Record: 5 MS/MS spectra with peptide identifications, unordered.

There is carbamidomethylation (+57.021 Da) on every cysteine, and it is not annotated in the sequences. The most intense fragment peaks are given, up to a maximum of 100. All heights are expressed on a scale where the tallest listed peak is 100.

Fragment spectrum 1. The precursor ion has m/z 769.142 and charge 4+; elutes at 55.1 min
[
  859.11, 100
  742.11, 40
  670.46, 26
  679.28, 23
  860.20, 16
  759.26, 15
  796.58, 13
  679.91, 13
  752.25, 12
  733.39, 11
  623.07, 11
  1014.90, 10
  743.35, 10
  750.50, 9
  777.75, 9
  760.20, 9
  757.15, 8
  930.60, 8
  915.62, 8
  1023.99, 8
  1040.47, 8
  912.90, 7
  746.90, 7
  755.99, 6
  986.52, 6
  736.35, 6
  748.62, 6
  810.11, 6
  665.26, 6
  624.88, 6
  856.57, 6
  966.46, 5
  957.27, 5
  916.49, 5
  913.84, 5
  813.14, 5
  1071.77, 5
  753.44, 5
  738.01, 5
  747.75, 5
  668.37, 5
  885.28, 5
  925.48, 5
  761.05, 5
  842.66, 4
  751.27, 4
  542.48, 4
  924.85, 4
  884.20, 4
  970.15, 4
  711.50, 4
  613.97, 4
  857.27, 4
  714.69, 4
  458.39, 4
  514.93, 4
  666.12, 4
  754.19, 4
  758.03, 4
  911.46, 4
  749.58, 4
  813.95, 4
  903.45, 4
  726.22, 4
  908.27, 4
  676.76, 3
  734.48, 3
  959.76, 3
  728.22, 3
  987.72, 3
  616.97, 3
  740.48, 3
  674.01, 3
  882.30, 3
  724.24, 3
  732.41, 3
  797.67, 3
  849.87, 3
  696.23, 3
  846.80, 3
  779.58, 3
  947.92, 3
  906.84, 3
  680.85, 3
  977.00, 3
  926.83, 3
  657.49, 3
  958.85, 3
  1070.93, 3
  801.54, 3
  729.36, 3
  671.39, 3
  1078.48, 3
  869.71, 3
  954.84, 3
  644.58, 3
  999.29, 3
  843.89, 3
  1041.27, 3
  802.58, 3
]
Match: DTDRQWLIDTLYAFNSGAVDRFQTLK
Match confidence: very high, 99%
Alternatives: none close
Organism: Mus musculus
Order not shown by the fragments: D1-T10, F14-K26
Peak identities: {"b10 2+": 623.07, "b11 2+": 679.28, "y13 2+": 742.11, "y14 2+": 777.75, "b13 2+": 796.58, "y15 2+": 859.11, "y16 2+ or b7": 915.62}

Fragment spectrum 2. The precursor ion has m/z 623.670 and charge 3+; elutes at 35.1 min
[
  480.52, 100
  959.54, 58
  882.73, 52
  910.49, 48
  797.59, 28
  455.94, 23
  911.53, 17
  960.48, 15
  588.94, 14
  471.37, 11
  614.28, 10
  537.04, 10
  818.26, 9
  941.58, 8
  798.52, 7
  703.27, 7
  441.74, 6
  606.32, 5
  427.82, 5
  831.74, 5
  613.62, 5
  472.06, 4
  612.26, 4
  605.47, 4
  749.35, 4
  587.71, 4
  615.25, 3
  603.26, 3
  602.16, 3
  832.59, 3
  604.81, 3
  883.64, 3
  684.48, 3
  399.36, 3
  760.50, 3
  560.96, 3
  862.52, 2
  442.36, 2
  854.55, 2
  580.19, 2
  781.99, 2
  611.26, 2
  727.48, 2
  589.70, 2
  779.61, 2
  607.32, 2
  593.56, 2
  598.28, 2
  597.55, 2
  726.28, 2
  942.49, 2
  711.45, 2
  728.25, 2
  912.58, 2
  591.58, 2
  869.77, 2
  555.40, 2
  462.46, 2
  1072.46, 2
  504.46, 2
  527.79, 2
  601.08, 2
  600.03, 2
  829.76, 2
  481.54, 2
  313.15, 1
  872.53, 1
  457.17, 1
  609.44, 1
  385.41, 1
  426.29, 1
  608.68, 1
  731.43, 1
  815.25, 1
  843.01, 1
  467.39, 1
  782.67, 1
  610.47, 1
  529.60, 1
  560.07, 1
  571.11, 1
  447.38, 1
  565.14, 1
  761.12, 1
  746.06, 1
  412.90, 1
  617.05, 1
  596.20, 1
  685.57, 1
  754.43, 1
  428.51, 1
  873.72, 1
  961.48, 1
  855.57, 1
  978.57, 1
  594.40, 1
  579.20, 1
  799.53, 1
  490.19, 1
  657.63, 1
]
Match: IAKEIEIIPLQRDDES
Match confidence: very high, 99%
Alternatives: none close
Organism: Mus musculus
Order not shown by the fragments: I1-E4, I5-E6, Q11-D13
Peak identities: {"b4": 442.36, "b8 2+": 455.94, "y8-H2O 2+": 471.37, "y8 2+": 480.52, "y9 2+": 537.04, "b10 2+": 560.96, "b15 3+": 588.94, "y10 2+": 593.56, "y5-H2O": 603.26, "b6": 684.48, "b6 13C": 685.57, "y6": 749.35, "b13 2+": 760.50, "b7": 797.59, "b7 13C": 798.52, "b14 2+": 818.26, "y7": 862.52, "b15 2+": 882.73, "b8": 910.49, "b8 13C": 911.53, "y8": 959.54, "y8 13C": 960.48}

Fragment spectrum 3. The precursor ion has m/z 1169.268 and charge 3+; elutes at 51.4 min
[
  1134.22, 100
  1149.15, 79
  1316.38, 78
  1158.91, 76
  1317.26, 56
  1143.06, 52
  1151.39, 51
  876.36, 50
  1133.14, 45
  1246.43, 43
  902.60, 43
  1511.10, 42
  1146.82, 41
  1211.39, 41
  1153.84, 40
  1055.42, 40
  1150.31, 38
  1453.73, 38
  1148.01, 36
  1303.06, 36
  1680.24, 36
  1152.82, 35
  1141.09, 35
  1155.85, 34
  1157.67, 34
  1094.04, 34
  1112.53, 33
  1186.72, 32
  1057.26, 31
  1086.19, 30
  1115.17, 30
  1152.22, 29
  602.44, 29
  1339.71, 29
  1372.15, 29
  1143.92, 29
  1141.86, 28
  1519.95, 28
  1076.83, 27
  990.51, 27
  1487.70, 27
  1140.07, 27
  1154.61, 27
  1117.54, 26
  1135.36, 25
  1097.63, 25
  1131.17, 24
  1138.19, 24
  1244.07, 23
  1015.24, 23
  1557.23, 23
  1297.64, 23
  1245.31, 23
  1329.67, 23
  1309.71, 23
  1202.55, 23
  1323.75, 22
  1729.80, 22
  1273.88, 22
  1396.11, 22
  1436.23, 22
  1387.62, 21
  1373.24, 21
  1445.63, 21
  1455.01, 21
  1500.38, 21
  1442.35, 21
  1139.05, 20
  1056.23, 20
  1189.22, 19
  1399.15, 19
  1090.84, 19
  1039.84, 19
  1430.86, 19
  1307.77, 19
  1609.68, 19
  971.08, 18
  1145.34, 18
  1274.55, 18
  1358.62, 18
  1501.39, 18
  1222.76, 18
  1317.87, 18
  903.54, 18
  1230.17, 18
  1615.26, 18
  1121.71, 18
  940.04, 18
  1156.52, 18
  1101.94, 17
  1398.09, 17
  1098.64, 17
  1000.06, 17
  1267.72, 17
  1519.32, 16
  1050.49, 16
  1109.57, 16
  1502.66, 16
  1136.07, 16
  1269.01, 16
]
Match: NLDKEYLPIGGLAEFCKASAELALGENNEVLK
Match confidence: high, 90%
Alternatives: none close
Organism: Mus musculus
Order not shown by the fragments: N1-D3, K4-E5, P8-G11, L12-A23, G25-N27, N28-L31
Peak identities: {"y5": 602.44, "b7": 876.36, "y8": 902.60, "y8 13C": 903.54, "y29 3+": 1055.42, "y21 2+": 1153.84, "b23 2+": 1246.43, "b24 2+": 1303.06, "y26 2+": 1372.15, "y27 2+": 1453.73, "b31 2+": 1680.24}

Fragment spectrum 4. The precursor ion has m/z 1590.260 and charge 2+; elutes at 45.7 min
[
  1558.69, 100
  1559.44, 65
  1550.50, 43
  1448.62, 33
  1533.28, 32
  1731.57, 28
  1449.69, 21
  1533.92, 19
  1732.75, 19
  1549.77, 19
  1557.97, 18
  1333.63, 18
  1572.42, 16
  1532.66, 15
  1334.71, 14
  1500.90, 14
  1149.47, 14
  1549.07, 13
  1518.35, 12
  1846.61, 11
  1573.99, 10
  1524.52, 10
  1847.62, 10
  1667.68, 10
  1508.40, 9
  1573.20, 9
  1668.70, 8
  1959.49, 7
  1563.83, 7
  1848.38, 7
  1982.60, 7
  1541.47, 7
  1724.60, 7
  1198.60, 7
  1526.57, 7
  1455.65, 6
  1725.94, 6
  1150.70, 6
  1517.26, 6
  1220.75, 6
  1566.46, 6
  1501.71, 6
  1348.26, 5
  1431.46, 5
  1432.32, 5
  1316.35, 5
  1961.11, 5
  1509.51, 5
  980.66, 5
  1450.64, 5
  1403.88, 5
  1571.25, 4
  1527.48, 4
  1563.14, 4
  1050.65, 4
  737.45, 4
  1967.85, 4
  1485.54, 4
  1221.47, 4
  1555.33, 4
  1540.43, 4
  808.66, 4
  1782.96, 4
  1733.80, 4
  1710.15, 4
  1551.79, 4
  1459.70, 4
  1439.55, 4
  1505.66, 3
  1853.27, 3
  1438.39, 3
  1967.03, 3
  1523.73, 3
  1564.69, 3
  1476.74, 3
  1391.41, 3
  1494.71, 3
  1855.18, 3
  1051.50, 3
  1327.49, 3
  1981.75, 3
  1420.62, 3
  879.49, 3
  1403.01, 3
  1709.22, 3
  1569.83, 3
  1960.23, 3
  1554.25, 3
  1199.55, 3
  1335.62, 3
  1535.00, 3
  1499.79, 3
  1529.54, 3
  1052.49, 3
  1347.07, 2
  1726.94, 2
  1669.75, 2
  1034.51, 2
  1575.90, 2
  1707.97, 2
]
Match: DIKEKLCYVALDFEQEM(ox)ATAASSSSLEK
Match confidence: very high, 99%
Alternatives: none close
Order not shown by the fragments: I2-V9, A10-L11, F13-E14, E16-K28
Peak identities: {"b9": 1149.47, "y13": 1327.49, "b11": 1333.63, "b11 13C": 1334.71, "a12": 1420.62, "b12": 1448.62, "b12 13C": 1449.69, "y14": 1455.65, "y27 2+": 1532.66, "y16": 1731.57, "y16 13C": 1732.75, "y17": 1846.61, "y17 13C": 1847.62}

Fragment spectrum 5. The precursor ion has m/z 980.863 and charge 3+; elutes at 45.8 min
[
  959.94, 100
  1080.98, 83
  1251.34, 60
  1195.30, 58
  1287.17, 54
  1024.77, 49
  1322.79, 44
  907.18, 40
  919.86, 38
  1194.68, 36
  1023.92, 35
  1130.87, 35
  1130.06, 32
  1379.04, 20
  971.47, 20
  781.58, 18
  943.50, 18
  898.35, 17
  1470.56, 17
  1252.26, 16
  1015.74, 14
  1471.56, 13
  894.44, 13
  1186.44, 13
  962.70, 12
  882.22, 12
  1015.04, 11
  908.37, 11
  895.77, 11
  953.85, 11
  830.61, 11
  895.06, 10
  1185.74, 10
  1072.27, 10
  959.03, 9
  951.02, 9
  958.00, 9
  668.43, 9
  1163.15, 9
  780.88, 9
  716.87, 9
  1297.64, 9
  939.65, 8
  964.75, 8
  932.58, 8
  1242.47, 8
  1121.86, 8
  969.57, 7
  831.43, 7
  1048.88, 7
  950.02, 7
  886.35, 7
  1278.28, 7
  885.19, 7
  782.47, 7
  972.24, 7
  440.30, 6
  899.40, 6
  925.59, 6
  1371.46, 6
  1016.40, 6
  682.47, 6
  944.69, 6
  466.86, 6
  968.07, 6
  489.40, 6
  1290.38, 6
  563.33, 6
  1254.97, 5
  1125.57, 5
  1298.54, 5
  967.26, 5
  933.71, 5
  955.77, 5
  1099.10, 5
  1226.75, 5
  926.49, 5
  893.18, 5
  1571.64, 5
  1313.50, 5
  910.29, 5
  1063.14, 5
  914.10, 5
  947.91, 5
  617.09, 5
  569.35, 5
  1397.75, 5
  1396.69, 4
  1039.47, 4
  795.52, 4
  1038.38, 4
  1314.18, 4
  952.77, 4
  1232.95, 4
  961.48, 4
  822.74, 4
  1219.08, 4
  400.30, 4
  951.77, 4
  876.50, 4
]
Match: IAIAALEVLEEENLAENADKM(ox)GAILRK
Match confidence: very high, 99%
Alternatives: none close
Organism: Mus musculus
Order not shown by the fragments: L9-E10, N13-L14, A15-D19, K20-K27
Peak identities: {"b5": 440.30, "b7": 682.47, "y13 2+": 716.87, "b8": 781.58, "b8 13C": 782.47, "y15 2+": 830.61, "y24 3+": 882.22, "y16 2+": 895.06, "y25 3+": 919.86, "y8": 932.58, "y8 13C": 933.71, "y26 3+": 943.50, "y17 2+": 959.94, "y18-H2O 2+": 1015.04, "y18 2+ or b10": 1023.92, "y19 2+": 1080.98, "y20 2+": 1130.06, "y21-H2O 2+": 1185.74, "y21 2+": 1194.68, "y22 2+": 1251.34, "y25 2+": 1379.04}

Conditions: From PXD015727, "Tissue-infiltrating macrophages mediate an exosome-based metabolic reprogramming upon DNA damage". Species of origin: Mus musculus. Proteolytic enzyme: trypsin. Instrument = LTQ Orbitrap. Fragments were measured at unit resolution, so match them within 0.5 m/z.